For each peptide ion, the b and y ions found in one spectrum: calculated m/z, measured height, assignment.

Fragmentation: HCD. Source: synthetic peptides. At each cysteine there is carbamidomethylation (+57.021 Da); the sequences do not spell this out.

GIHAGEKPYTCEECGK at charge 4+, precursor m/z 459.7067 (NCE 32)
147.113 39 y1
171.113 19 b2
204.134 53 y2
308.172 61 b3
364.165 100 y3
379.209 31 b4
436.230 11 b5
477.246 47 b9^2+
493.208 67 y4
527.769 40 b10^2+
565.273 30 b6
607.785 22 b11^2+
622.250 45 y5
672.306 16 b12^2+
782.281 14 y6

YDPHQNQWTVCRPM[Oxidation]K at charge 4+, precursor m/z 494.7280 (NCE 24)
147.113 2 y1
279.098 23 b2
354.170 2 y5^2+
403.704 2 y6^2+
454.228 8 y7^2+
534.254 16 y12^3+
547.268 11 y8^2+
561.588 8 b13^3+
566.605 100 y13^3+
604.947 13 y14^3+
668.318 2 y10^2+
707.333 7 y5
732.348 7 y11^2+
806.401 4 y6
907.449 2 y7

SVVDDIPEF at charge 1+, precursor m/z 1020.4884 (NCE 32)
166.086 2 y1
187.108 49 b2
286.176 27 b3
295.129 9 y2
392.182 100 y3
401.203 10 b4
505.266 5 y4
516.230 45 b5
629.314 3 b6

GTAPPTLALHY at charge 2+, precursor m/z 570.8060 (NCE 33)
159.076 3 b2
182.081 3 y1
230.114 1 b3
319.140 14 y2
327.166 1 b4
359.200 1 y6^2+
407.727 19 y7^2+
424.219 1 b5
432.224 3 y3
456.253 100 y8^2+
491.771 1 y9^2+
503.261 4 y4
525.267 1 b6
616.345 4 y5
638.351 1 b7
717.393 5 y6
814.446 29 y7
911.499 20 y8
982.536 2 y9

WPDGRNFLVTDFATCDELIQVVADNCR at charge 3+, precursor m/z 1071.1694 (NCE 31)
175.119 7 y1
284.139 1 b2
335.150 6 y2
367.666 1 y6^2+
399.166 2 b3
449.193 38 y3
493.746 1 b8^2+
543.280 1 b9^2+
564.219 30 y4
612.289 2 b5
635.257 75 y5
651.317 17 b11^2+
724.852 4 b12^2+
726.332 2 b6
734.325 95 y6
760.370 4 b13^2+
810.894 2 b14^2+
833.393 70 y7
873.400 8 b7
948.423 13 b16^2+
961.452 100 y8
986.484 16 b8
1012.944 19 b17^2+
1013.454 22 y17^2+
1069.486 12 b18^2+
1074.536 57 y9
1085.553 28 b9
1126.028 6 b19^2+
1186.600 7 b10
1187.620 22 y10
1190.057 5 b20^2+
1239.592 3 b21^2+
1301.627 18 b11
1316.663 10 y11
1431.690 11 y12
1448.696 6 b12
1519.733 10 b13
1591.720 7 y13
1620.781 2 b14
1692.768 5 y14

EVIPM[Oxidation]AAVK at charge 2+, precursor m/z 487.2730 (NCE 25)
147.113 2 y1
229.118 30 b2
246.181 1 y2
316.675 57 y6^2+
317.218 1 y3
342.202 4 b3
373.217 13 y7^2+
388.255 1 y4
535.291 2 y5
632.344 100 y6
657.328 1 b6
728.365 1 b7
745.428 18 y7
827.433 1 b8
844.496 1 y8

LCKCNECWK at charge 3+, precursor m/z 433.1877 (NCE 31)
147.113 31 y1
274.122 5 b2
333.192 15 y2
493.223 26 y3
512.721 27 y7^2+
592.736 100 y8^2+
622.265 9 y4
736.308 9 y5
805.333 4 b6
896.339 36 y6
1024.434 3 y7

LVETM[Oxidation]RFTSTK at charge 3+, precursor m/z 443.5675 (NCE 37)
147.113 100 y1
213.160 29 b2
248.160 57 y2
335.193 33 y3
436.240 13 y4
443.726 3 y7^2+
494.250 15 y8^2+
558.771 19 y9^2+
583.309 13 y5
608.306 8 y10^2+
739.410 8 y6
886.445 9 y7
987.493 10 y8

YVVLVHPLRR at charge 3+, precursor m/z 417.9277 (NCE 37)
175.119 100 y1
263.139 13 b2
271.182 15 y4^2+
339.712 27 y5^2+
389.246 14 y6^2+
445.788 25 y7^2+
475.292 3 b4
495.322 41 y8^2+
541.357 35 y4
544.856 15 y9^2+
574.360 35 b5
678.416 10 y5
777.484 3 y6
890.568 3 y7